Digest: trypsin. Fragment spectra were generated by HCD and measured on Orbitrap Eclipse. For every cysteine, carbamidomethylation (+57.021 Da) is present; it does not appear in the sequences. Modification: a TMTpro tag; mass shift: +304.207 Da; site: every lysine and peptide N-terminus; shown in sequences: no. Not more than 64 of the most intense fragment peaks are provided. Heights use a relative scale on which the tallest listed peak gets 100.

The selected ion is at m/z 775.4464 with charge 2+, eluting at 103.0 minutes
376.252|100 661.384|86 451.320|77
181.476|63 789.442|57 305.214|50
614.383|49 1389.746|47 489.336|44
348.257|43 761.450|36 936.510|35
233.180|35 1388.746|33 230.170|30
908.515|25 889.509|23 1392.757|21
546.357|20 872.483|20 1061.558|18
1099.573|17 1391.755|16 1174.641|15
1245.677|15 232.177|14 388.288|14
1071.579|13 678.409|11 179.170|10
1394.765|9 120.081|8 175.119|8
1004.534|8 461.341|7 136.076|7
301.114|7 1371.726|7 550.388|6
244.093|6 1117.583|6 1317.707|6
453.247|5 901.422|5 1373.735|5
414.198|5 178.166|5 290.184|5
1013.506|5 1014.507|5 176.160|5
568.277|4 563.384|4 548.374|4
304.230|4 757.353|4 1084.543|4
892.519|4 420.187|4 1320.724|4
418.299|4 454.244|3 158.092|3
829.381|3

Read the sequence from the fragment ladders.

The precursor ion (m/z 775.4464, charge 2+) has a neutral mass of 1548.878 Da.

For the y series, read from the C-terminus and start from water plus a proton (19.018):
y1 451.320: +432.302 = K(+304.21)
y2 614.383: +163.063 = Y
y3 761.450: +147.067 = F
y4 889.509: +128.059 = Q
y5 1004.534: +115.025 = D
y6 1061.558: +57.024 = G
y7 1174.641: +113.083 = L/I
From the final y ion to the full peptide (MH+): 375.24 = A with the terminal +304.21

The b series is read from the N-terminus and starts from a proton (1.007):
b1 376.252: +375.245 = A with the terminal +304.21
b2 489.336: +113.084 = L/I
b3 546.357: +57.021 = G
b4 661.384: +115.027 = D
b5 789.442: +128.058 = Q
b6 936.510: +147.068 = F
b7 1099.573: +163.063 = Y
Delta (MH+ - H2O - last b): 432.30 = K(+304.21)

The matched peptide reads ALGDQFYK and has a calculated mass of 1548.880 Da. The masses do not tell L from I, so that choice is not read from the ladders.

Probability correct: 0.99
What each peak is: 376.252 (b1+) | 661.384 (b4+) | 451.320 (y1+) | 789.442 (b5+) | 305.214 (intact tag) | 614.383 (y2+) | 489.336 (b2+) | 348.257 (a1+) | 761.450 (y3+) | 936.510 (b6+) | 908.515 (a6+) | 889.509 (y4+) | 546.357 (b3+) | 872.483 (y4-NH3+) | 1061.558 (y6+) | 1099.573 (b7+) | 1174.641 (y7+) | 1071.579 (a7+) | 120.081 (F immonium) | 1004.534 (y5+) | 461.341 (a2+) | 136.076 (Y immonium) | 301.114 (int(GDQ)) | 244.093 (int(DQ)) | 414.198 (int(LGDQ))